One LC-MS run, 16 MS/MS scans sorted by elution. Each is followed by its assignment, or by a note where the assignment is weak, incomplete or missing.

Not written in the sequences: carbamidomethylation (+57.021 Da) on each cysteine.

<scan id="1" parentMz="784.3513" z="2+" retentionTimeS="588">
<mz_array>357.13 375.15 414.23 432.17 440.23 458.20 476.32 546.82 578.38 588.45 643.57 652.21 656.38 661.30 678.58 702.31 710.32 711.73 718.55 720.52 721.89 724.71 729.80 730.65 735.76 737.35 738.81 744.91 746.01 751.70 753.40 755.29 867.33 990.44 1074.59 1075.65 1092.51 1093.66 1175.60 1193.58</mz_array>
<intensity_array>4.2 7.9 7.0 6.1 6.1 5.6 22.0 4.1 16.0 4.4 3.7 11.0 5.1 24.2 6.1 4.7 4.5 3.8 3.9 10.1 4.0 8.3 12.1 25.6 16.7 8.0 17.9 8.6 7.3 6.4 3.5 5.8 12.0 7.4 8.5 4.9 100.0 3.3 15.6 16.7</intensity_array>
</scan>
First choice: MDKTPQSSDSENTK, 0.99
Calculated mass: 1566.6832 Da
Error: +3.1 ppm
Fragment annotation: y5 = 578.38, y8 = 867.33, y10 = 1092.51, y10++ = 546.82, y11 = 1193.58, b3 = 375.15, b4 = 476.32, b9 = 990.44, y10-H2O = 1074.59, y11-H2O = 1175.60, b3-H2O = 357.13, b4-H2O = 458.20, y10-H2O 13C = 1075.65, y10 13C = 1093.66

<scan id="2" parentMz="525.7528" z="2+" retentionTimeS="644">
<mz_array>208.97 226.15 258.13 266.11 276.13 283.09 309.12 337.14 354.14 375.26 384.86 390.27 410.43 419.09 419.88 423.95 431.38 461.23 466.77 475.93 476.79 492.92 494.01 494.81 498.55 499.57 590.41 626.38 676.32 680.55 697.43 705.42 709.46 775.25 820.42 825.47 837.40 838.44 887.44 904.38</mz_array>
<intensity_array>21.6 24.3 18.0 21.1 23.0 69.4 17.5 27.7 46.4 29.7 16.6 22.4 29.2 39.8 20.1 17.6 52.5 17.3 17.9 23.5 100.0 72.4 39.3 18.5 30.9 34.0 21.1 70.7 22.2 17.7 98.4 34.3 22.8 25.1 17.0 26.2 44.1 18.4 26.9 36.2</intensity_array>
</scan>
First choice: [-17.0265]-QNGAANHVEK, 0.99
Calculated mass: 1049.4890 Da
Error: +1.9 ppm
Fragment annotation: y2 = 276.13, y3 = 375.26, y5 = 626.38, y6 = 697.43, y7++ = 384.86, y8 = 825.47, b2 = 226.15, b3 = 283.09, b4 = 354.14, b7 = 676.32, b8 = 775.25, b9 = 904.38, y2-H2O = 258.13, b2-NH3 = 208.97, b3-NH3 = 266.11, b4-NH3 = 337.14, b9-NH3 = 887.44

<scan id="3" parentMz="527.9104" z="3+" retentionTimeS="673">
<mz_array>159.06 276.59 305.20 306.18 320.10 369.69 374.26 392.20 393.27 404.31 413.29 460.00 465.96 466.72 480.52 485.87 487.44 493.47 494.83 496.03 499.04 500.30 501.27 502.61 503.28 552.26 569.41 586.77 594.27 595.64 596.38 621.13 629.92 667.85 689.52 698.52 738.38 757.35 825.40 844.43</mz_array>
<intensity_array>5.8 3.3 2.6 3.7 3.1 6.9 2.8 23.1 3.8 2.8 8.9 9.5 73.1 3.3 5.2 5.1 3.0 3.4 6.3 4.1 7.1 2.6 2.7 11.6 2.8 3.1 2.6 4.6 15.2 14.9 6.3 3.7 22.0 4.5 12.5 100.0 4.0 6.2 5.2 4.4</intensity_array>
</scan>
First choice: SVHREESYSDSGTK, 0.99
Calculated mass: 1580.7067 Da
Error: +1.7 ppm
Fragment annotation: y3 = 305.20, y4 = 392.20, y6 = 594.27, y7 = 757.35, y8 = 844.43, y9++ = 487.44, y11++ = 629.92, y12++ = 698.52, y12+++ = 465.96, b6 = 738.38, b6++ = 369.69, b7 = 825.40, b7++ = 413.29, b8++ = 494.83, b10++ = 595.64, b12++ = 667.85, y4-H2O = 374.26, y12-H2O++ = 689.52, y12-H2O+++ = 460.00, b3-H2O = 306.18, a2 = 159.06, y4 13C = 393.27

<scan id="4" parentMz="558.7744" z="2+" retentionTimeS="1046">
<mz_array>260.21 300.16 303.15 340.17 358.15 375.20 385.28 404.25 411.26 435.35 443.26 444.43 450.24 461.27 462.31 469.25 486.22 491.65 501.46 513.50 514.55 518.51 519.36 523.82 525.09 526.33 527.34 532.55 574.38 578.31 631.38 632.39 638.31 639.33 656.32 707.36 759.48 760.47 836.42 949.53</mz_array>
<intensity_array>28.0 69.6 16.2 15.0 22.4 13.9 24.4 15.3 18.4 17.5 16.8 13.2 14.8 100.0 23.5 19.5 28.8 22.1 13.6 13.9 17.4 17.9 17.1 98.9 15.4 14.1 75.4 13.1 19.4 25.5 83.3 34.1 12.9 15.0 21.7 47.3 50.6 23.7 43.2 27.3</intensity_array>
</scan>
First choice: DGGQQGLGTGAR, 0.99
Calculated mass: 1115.5319 Da
Error: +2.1 ppm
Fragment annotation: y3 = 303.15, y4 = 404.25, y5 = 461.27, y6 = 574.38, y7 = 631.38, y8 = 759.48, y11++ = 501.46, b4 = 358.15, b5 = 486.22, b7 = 656.32, y5-H2O = 443.26, b4-H2O = 340.17, b5-NH3 = 469.25, b7-H2O = 638.31, b7-NH3 = 639.33, y5 13C = 462.31, y7 13C = 632.39, y8 13C = 760.47

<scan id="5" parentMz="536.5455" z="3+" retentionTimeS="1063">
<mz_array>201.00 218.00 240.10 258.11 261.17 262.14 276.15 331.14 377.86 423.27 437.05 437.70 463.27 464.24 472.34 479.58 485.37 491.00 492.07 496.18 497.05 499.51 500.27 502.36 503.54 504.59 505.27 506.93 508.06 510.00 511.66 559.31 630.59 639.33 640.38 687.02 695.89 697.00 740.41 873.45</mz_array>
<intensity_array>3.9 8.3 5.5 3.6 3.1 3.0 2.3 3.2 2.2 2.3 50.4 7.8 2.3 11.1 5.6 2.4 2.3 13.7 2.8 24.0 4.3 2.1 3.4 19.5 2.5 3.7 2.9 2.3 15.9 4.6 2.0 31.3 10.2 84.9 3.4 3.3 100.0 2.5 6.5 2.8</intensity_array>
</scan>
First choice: GCLCGCCPGHSSQK, 0.90
Calculated mass: 1606.6109 Da
Error: +2.3 ppm
Fragment annotation: y7 = 740.41, y10++ = 559.31, y11++ = 639.33, y12++ = 695.89, y12+++ = 464.24, b2 = 218.00, b3 = 331.14, b4 = 491.00, y2-NH3 = 258.11, y11-H2O++ or y11-NH3++ = 630.59, b4 13C = 492.07

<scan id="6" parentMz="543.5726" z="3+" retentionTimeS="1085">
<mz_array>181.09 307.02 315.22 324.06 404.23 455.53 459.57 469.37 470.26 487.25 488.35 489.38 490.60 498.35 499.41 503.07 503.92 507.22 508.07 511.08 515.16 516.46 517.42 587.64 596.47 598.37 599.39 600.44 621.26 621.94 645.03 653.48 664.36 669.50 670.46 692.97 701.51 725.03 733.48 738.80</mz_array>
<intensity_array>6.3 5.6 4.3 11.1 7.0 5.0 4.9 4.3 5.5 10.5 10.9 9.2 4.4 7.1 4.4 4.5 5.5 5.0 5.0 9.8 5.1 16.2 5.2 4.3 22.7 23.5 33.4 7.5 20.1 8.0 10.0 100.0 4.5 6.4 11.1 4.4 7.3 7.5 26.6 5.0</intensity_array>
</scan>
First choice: YCNCNSSM[+15.9949]PRPVK, 0.99
Calculated mass: 1627.6905 Da
Error: +3.3 ppm
Fragment annotation: y8++ = 459.57, y9++ = 516.46, y11++ = 653.48, b2 = 324.06, b4 = 598.37, y5 or y10++ = 596.47

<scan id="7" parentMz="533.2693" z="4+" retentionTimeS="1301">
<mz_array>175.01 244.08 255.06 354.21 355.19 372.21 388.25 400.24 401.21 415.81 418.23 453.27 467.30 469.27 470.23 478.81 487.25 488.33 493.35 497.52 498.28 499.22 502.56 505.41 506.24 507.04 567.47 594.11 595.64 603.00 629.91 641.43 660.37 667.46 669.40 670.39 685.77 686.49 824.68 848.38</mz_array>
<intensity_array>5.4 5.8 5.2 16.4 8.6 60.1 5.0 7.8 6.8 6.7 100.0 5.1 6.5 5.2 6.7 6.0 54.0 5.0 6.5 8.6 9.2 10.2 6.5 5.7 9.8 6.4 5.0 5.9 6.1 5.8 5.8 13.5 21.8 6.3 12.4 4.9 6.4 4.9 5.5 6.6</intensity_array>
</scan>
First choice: AHHHGGYGSTQAEKPSLPQK, 0.90
Calculated mass: 2129.0402 Da
Error: +3.7 ppm
Fragment annotation: y3 = 372.21, y6 = 669.40, y9++ = 499.22, y16++ = 824.68, y18+++ = 641.43, b11++ = 567.47, b12++ = 603.00, b13++ = 667.46, y3-H2O = 354.21, y4-H2O = 467.30, y6 13C = 670.39

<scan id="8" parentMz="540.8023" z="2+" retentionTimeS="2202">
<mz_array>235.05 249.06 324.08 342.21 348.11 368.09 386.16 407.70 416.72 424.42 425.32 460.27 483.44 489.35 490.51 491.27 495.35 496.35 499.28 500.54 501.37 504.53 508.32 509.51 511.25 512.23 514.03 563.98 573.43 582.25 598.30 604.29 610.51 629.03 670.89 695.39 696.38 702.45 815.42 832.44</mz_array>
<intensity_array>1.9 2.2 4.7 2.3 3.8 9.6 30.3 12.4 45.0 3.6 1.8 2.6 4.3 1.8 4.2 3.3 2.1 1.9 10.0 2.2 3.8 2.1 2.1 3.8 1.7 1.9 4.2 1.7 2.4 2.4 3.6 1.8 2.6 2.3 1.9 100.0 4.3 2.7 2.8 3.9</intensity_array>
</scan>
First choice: TFHPVPNLR, 0.99
Calculated mass: 1079.5876 Da
Error: +2.3 ppm
Fragment annotation: y4 = 499.28, y5 = 598.30, y6 = 695.39, y7 = 832.44, y7++ = 416.72, b2 = 249.06, b3 = 386.16, b5 = 582.25, y7-NH3 = 815.42, y7-H2O++ = 407.70, b3-H2O = 368.09, y6 13C = 696.38

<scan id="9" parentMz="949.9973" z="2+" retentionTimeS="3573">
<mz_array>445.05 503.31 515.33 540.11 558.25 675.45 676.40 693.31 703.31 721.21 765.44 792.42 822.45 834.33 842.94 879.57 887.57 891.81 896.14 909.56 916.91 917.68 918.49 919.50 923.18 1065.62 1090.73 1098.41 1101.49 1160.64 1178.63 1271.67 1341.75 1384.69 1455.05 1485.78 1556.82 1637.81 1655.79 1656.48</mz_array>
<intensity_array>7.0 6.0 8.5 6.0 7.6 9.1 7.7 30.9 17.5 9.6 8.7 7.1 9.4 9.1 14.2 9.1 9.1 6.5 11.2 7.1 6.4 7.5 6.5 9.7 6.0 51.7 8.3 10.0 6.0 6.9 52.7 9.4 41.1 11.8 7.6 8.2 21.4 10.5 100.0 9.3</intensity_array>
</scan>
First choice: DVTELYLEGNHLTAVPK, 0.99
Calculated mass: 1897.9785 Da
Error: +0.8 ppm
Fragment annotation: y5 = 515.33, y7 = 765.44, y8 = 879.57, y10 = 1065.62, y11 = 1178.63, y12 = 1341.75, y14++ = 792.42, y15++ = 842.94, b5 = 558.25, b6 = 721.21, b7 = 834.33, b11 = 1271.67, b12 = 1384.69, b13 = 1485.78, b14 = 1556.82, b15 = 1655.79, y9-NH3 = 919.50, y11-H2O = 1160.64, b6-H2O = 703.31, b15-H2O = 1637.81, b12++ or a6 = 693.31

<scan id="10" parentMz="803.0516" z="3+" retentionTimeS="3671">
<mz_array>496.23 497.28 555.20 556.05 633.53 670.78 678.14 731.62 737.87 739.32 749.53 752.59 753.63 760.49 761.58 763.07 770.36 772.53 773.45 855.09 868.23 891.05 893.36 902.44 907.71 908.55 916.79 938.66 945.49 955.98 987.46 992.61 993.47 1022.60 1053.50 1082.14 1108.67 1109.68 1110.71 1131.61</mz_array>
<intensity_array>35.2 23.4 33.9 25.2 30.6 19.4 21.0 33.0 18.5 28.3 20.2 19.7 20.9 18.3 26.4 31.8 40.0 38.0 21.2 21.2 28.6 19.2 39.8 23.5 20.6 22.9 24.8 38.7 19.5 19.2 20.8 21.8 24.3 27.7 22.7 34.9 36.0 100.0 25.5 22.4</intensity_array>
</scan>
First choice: LLEAAEQLAQTGECDPEEIYK, 0.90
Calculated mass: 2406.1261 Da
Error: +2.9 ppm
Fragment annotation: y7 = 893.36, y8 = 1053.50, y11++ = 670.78, y13++ = 770.36, y15++ = 891.05, b8 = 868.23, b13++ = 678.14, b16-H2O++ = 855.09

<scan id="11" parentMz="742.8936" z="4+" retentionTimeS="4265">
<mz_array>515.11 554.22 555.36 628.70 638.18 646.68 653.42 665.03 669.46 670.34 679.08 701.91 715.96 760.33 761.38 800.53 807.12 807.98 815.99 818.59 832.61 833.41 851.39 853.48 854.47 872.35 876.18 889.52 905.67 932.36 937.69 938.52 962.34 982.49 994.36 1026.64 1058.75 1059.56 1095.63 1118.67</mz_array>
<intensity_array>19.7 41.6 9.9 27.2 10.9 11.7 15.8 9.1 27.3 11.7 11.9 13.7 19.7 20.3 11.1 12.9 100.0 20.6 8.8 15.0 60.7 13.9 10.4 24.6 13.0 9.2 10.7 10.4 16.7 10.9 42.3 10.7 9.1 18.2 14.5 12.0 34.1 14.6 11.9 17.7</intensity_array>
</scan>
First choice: RLNFQTPGM[+15.9949]ASHPPIPILELADHIER, 0.90
Calculated mass: 2967.5389 Da
Error: +2.2 ppm
Fragment annotation: y4 = 554.22, y5 = 669.46, y7 = 853.48, y8 = 982.49, y9 = 1095.63, y11++ = 653.42, y14++ = 807.12, b6 = 760.33, b12++ = 679.08, b15++ = 832.61, b17++ = 937.69, b18++ = 994.36, b19++ = 1058.75, y4 13C = 555.36, y5 13C = 670.34, b6 13C = 761.38, y7 13C = 854.47

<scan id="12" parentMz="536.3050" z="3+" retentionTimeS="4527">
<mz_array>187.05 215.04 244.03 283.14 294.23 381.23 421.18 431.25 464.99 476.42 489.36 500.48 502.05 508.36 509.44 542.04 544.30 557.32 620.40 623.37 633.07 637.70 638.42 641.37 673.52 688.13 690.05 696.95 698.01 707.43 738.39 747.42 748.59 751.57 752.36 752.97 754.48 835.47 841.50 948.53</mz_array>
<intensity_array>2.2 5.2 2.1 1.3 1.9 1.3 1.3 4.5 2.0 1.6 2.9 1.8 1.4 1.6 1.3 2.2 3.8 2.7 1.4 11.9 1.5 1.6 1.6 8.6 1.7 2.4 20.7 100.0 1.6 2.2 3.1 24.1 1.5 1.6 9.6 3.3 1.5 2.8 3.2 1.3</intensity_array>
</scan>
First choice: LTFYIQSLLFHPK, 0.99
Calculated mass: 1605.8919 Da
Error: +0.8 ppm
Fragment annotation: y2 = 244.03, y5 = 641.37, y7 = 841.50, y9++ = 542.04, y11++ = 696.95, y12++ = 747.42, b2 = 215.04, b7-H2O = 835.47, a2 = 187.05, y10++ or y5-H2O = 623.37

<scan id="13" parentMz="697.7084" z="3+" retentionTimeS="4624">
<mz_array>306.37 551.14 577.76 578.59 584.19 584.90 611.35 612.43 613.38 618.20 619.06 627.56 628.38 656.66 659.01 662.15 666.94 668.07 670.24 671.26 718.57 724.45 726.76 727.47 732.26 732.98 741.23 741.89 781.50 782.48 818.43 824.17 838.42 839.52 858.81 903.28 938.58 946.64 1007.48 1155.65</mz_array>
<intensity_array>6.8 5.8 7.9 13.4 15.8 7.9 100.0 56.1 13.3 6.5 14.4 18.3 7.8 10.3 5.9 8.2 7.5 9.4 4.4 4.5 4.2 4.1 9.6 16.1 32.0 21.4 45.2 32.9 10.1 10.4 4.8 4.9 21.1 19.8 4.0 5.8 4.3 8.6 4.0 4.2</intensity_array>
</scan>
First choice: RDMTVFSGLFVGGLPPELR, 0.90
Calculated mass: 2090.0983 Da
Error: +2.4 ppm
Fragment annotation: y5 = 611.35, y5++ = 306.37, y6 = 724.45, y7 = 781.50, y8 = 838.42, y13++ = 671.26, b9 = 1007.48, b10++ = 577.76, b11++ = 627.56, b14++ = 741.23, y12-H2O++ or b11-NH3++ = 619.06, b6-H2O or b14-H2O++ = 732.26

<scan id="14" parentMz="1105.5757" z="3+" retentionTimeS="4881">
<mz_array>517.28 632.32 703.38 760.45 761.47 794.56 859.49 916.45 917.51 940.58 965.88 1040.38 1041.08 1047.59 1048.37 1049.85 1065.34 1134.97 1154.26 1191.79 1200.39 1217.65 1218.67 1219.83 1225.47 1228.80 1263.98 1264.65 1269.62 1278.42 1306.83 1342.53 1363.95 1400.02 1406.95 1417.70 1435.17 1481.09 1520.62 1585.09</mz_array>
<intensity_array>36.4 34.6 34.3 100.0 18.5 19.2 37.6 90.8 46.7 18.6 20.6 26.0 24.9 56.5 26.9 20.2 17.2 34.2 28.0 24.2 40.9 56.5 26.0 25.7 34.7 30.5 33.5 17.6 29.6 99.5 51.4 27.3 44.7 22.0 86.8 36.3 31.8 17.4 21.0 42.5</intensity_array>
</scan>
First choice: LELFPVELEKDEDGLGISIIGMGVGADAGLEK, 0.90
Calculated mass: 3313.7003 Da
Error: +1.5 ppm
Fragment annotation: y5 = 517.28, y6 = 632.32, y7 = 703.38, y8 = 760.45, y9 = 859.49, y10 = 916.45, y11 = 1047.59, y13 = 1217.65, y15 = 1417.70, y17++ = 794.56, y28++ = 1406.95, b19++ = 1049.85, b21++ = 1134.97, b22++ = 1200.39, b23++ = 1228.80, b24++ = 1278.42, b25++ = 1306.83, b26++ = 1342.53, b27++ = 1400.02, b28++ = 1435.17, b30++ = 1520.62, b31++ = 1585.09, b17-H2O++ = 940.58, b24-H2O++ or b24-NH3++ = 1269.62, y8 13C = 761.47, y10 13C = 917.51, y13 13C = 1218.67

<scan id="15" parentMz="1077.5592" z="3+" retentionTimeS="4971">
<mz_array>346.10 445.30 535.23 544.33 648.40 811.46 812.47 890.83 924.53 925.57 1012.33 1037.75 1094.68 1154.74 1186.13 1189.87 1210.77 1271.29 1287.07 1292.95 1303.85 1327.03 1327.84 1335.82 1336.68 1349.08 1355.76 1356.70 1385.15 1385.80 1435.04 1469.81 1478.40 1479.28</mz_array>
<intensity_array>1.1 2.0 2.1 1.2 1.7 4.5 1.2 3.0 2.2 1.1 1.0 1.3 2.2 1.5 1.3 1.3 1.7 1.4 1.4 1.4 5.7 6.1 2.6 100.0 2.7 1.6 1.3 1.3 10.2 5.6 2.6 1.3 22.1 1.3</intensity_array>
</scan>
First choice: YISVVPSSFIGHLQSLM[+15.9949]FNGLLYIDLCK, 0.90
Calculated mass: 3229.6556 Da
Error: +0.1 ppm
Fragment annotation: y4 = 535.23, y5 = 648.40, y6 = 811.46, y7 = 924.53, y9 = 1094.68, y11 = 1355.76, y23+++ = 890.83, y24++ = 1385.15, y6 13C = 812.47, y7 13C = 925.57, y11 13C = 1356.70

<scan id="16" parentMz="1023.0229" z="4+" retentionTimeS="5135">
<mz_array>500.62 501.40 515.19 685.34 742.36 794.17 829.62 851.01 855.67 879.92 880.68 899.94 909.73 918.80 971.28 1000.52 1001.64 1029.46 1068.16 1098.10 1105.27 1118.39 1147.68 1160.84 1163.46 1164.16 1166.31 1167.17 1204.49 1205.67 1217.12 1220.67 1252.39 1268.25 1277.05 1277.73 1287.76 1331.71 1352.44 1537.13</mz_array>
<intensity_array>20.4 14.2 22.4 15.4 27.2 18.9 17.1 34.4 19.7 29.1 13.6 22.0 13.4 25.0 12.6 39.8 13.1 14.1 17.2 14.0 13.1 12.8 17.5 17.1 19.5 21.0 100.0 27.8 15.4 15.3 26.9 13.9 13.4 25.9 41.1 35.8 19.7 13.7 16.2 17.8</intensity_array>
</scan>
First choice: FVNEAVLCLQEGILATPAEGDIGAVFGLGFPPCLGGPFR, 0.60; other, 0.40
Fragment annotation: y9 = 1000.52, y10 = 1147.68, y11 = 1204.49, y23++ = 1166.31, y25++ = 1252.39, b15++ = 829.62, y5-H2O = 515.19, b9-NH3 = 1029.46, y9 13C = 1001.64

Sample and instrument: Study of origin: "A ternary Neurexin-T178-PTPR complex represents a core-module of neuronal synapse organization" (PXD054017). The study's record names Mus musculus and Rattus norvegicus. Experimental condition: material: brain membrane fraction; treatment: affinity purification with anti-NRX1-3; method: Orbitrap Elite, CID top10. Digestion was done with trypsin. The technique used to fragment the peptides was CID. Fragments were measured at unit resolution, so match them within 0.5 m/z.